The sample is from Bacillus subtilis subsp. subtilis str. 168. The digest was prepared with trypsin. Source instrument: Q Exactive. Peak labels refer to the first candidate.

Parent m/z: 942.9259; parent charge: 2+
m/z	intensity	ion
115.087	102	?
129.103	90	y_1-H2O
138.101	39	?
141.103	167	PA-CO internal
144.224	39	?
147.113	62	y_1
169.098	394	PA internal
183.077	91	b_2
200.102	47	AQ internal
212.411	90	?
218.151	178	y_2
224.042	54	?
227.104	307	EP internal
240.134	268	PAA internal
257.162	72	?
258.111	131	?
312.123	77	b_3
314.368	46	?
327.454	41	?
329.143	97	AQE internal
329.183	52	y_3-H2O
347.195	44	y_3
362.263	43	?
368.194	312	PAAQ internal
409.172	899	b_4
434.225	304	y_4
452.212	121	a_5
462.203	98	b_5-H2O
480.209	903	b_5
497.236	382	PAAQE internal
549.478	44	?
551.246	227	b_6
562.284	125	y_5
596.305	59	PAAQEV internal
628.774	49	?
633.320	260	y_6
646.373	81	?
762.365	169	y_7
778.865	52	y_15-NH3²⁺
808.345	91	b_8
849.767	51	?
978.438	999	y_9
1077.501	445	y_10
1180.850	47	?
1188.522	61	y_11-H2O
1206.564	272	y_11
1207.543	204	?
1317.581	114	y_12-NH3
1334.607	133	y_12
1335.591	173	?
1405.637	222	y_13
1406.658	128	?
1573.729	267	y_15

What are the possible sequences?
1. (-17.03)-QAEPAAQEVSEEAQSEAK | 99%